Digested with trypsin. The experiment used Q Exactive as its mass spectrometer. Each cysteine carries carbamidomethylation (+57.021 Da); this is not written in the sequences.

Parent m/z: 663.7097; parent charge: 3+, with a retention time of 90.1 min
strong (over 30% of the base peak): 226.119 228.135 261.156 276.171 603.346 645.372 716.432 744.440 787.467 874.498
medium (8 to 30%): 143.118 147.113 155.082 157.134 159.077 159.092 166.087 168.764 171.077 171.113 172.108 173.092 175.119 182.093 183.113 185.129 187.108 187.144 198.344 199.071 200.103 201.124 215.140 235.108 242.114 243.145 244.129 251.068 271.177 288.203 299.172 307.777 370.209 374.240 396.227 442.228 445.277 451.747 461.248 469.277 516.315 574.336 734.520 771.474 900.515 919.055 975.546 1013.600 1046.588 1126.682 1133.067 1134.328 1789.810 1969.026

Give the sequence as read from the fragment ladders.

Converting the precursor at m/z 663.7097 (3+) to neutral mass gives 1988.107 Da.

y ions, from the C-terminus, starting at water plus a proton (19.018):
y1 147.113: +128.095 = K
y2 261.156: +114.043 = N
y3 374.240: +113.084 = L/I
y4 445.277: +71.037 = A
y5 516.315: +71.038 = A
y6 603.346: +87.031 = S
y7 716.432: +113.086 = L/I
y8 787.467: +71.035 = A
y9 874.498: +87.031 = S
y10 975.546: +101.048 = T
y11 1046.588: +71.042 = A
MH+ minus the last y ion: 942.53 = unidentified residues

From the N-terminus, the b series, with one proton (1.007) as its origin:
b2 276.171: +275.164 = a gap that may be F + K (this step gives no order)
b ion 461.248: +185.077 = a gap that may be A + N, or G + Q (this step gives no order)
b ion 574.336: +113.088 = L/I
b ion 645.372: +71.036 = A
b ion 744.440: +99.068 = V

From b 744.440, y 1046.588 and the neutral mass: 199.09 = a gap that may be A + Q (this step gives no order)

Together the steps give {275.164}{185.077}LAV{199.09}ATSALSAALNK, with each open stretch written as its mass. Any L could be I.

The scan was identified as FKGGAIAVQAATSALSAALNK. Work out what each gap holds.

Gap 275.164 -> FK (275.163)
Gap 185.077 -> GGA (185.080)
Gap 199.09 -> QA (199.096)
Its calculated mass is 1988.105 Da, and the precursor gives 1988.107.

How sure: 0.99
Explained peaks:
- 147.11: y1 +K
- 261.16: y2 +N
- 374.24: y3 +L
- 445.28: y4 +A
- 516.32: y5 +A
- 603.35: y6 +S
- 716.43: y7 +L
- 787.47: y8 +A
- 874.50: y9 +S
- 975.55: y10 +T
- 1046.59: y11 +A
- 276.17: b2 +FK
- 461.25: b5 +GGA
- 574.34: b6 +I
- 645.37: b7 +A
- 744.44: b8 +V
- 243.15: y2-H2O
- 244.13: y2-NH3
- 143.12: internal-AV-CO
- 155.08: internal-AT-H2O
- 157.13: internal-AI-CO
- 159.08: internal-SA
- 171.11: internal-AV
- 173.09: internal-AT
- 183.11: internal-LS-H2O
- 185.13: internal-AI
- 201.12: internal-LS
- 228.14: internal-VQ
- 299.17: internal-AVQ
- 370.21: internal-AVQA
Likely also present: QAILEGLAIELR [z=2] - y1 175.12, b2 200.10, y2 288.20, y7 771.47, y8 900.52, y9 1013.60, y10 1126.68